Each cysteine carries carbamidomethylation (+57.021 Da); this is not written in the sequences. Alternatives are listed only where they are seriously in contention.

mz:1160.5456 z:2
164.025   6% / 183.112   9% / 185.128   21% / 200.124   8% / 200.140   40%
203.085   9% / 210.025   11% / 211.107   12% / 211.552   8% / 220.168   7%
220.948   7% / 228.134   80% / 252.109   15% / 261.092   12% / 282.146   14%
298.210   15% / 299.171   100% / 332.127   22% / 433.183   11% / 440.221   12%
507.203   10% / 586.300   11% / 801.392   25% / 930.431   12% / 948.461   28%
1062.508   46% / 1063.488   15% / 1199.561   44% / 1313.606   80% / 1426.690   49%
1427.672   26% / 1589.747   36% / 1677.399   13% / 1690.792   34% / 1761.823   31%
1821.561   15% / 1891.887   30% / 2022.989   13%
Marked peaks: 185.13 = y1; 298.21 = y2; 586.30 = y4; 801.39 = y6; 948.46 = y7; 1062.51 = y8; 1199.56 = y9; 1313.61 = y10; 1426.69 = y11; 1589.75 = y12; 1690.79 = y13; 1761.82 = y14; 228.13 = b2; 299.17 = b3; 211.11 = b2-NH3; 282.15 = b3-NH3; 200.14 = a2; 203.09 = int(AM); 252.11 = int(NH); 261.09 = int(ME); 332.13 = int(AME)
Rank 1: NLAMEATYINHNFSQQCLR(+10)
Est. probability: 0.99
PTMs: a heavy SILAC label on R19; Molecular formula: C92[13C]6H152N26[15N]4O31S2; Explained intensity: 77%; Bonds covered: 14 of 18; Source protein: Eukaryotic translation initiation factor 3 subunit D (EIF3D, O15371); Species: Homo sapiens; Neutral mass: 2319.077 Da; Order not shown by the fragments: N1-L2, M4-E5, S14-Q15, Q16-C17

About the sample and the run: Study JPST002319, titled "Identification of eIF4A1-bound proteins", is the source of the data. The sample material stems from Homo sapiens. Proteolytic enzyme: trypsin. For these measurements the instrument was Q Exactive.